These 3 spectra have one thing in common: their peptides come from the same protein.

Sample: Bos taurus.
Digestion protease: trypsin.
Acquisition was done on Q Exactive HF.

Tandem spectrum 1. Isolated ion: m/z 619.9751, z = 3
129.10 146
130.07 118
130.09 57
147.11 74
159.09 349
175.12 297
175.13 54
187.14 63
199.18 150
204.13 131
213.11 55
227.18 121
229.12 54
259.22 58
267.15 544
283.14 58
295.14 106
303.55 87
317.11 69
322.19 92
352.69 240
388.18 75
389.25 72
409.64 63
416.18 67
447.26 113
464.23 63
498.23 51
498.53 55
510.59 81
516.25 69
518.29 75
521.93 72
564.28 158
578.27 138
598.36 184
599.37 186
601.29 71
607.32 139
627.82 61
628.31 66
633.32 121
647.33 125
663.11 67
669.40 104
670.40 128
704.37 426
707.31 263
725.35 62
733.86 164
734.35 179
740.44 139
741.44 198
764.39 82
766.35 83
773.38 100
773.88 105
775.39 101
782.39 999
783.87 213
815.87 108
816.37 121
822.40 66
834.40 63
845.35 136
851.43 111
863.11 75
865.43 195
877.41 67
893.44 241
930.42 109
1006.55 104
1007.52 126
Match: FFPPDHTQLQEELTR (prob. 0.99)
Peak identities:
ion	m/z
y1	175.12
a2	267.15
b2	295.14
y3	389.25
y4	518.29
y10^2+	627.82
y5	647.33
y12-NH3^2+	725.35
y12^2+	733.86
y13-H2O^2+	773.38
y13-NH3^2+	773.88
y6	775.39
y13^2+	782.39

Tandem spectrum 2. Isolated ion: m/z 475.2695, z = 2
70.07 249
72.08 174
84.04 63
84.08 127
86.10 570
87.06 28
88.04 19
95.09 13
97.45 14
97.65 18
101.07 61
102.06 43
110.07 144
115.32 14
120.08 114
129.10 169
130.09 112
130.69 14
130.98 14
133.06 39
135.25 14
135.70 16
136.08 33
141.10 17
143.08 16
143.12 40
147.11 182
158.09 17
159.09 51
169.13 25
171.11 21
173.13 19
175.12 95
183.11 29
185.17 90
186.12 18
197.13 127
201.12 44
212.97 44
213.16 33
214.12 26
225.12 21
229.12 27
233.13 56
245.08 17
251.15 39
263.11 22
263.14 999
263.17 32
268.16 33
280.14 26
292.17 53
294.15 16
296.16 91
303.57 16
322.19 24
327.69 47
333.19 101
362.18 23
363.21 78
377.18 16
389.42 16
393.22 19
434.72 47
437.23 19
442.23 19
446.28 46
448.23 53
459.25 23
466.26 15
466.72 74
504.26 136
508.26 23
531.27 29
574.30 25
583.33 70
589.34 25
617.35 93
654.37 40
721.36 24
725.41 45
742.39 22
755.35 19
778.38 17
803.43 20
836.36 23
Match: [Gln->pyro-Glu]-QLAAHLWK (prob. 0.90)
Peak identities:
ion	m/z
a1	84.04
K-NH3 immonium	84.08
L/I immonium	86.10
Q immonium	101.07
H immonium	110.07
y1-H2O	129.10
y1-NH3	130.09
y1	147.11
W immonium	159.09
a2	197.13
b2	225.12
a3	268.16
int(AAH)	280.14
y4^2+	292.17
b3	296.16
int(AHL)	322.19
y5^2+	327.69
y2	333.19
y6^2+	363.21
int(LAAH)	393.22
int(HLW)	437.23
y3	446.28
precursor-H2O^2+	466.26
b5	504.26
int(AHLW)	508.26
y4	583.33
b6	617.35
y5	654.37
y6	725.41
b7	803.43

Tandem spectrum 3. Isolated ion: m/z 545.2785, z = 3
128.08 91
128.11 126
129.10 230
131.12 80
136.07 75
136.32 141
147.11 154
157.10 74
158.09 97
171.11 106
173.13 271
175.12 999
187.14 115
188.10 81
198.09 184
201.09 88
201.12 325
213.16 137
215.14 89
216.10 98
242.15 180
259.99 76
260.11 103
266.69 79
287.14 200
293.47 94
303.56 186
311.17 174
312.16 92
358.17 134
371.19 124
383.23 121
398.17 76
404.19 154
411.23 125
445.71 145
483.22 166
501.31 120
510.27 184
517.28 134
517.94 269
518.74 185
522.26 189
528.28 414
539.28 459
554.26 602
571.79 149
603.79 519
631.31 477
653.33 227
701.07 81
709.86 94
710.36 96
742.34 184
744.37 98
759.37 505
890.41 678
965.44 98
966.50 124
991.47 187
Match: QSIVVAASSRPEM[Oxidation]DK (prob. 0.99)
Peak identities:
ion	m/z
y1-H2O	129.10
y1	147.11
a2	188.10
b2-H2O	198.09
b2	216.10
int(VAA)	242.15
b3-H2O	311.17
b3-NH3	312.16
b4-NH3	411.23
y8^2+	483.22
y9^2+	518.74
y10-CH4SO^2+	522.26
precursor-H2O^3+	539.28
y10^2+	554.26
y11-CH4SO^2+	571.79
y11^2+	603.79
y12^2+	653.33
y13^2+	709.86
y13^2+ isotope	710.36
b14^2+	744.37
y8	965.44
Probably mixed in: VTMQNLNDR (2+, m/z 545.77): y1 175.12, b2 201.12, y3 404.19, y4 517.28, y6 759.37, y7 890.41, y8 991.47

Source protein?
FERM, ARHGEF and pleckstrin domain-containing protein 1 (FARP1, A0ABI0P3S2).

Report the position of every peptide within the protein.
FFPPDHTQLQEELTR (119-133), QLAAHLWK (638-645), QSIVVAASSRPEMDK (852-866).

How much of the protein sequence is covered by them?
4% (38 of 1064 residues).